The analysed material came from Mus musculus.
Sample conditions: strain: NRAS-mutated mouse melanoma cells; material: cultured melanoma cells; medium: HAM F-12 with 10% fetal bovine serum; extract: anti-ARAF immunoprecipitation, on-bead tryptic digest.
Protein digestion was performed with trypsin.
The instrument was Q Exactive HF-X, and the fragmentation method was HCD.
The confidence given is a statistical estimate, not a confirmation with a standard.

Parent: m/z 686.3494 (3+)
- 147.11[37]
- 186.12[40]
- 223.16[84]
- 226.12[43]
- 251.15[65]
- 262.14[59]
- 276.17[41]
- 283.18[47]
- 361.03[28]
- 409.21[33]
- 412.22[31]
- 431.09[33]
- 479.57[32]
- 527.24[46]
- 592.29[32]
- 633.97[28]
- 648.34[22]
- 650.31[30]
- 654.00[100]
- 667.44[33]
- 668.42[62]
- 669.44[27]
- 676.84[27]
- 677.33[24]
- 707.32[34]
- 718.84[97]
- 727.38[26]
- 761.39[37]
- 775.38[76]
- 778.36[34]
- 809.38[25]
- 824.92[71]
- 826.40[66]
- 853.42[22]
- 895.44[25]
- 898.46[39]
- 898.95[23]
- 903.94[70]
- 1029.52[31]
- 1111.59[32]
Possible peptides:
- HITHDERPHGQQIVFKD (very likely)
Elemental formula: C90H137N29O27; Calculated monoisotopic mass: 2056.0239 Da; Precursor error: +1.2 ppm; Bonds covered: 7 of 16; Taxon: Mus musculus; Neutral mass: 2056.026 Da; Order not fixed by the main ion series: H1-I2, H4-D5, E6-Q12, K16-D17
What each peak is:
ion	m/z
a2	223.16
b2	251.15
y2	262.14
y3	409.21
b12++	718.84
y12++	727.38
b13++	775.38
b14++	824.92
y14++	853.42
y15-NH3++	895.44
b15++	898.46
y15++	903.94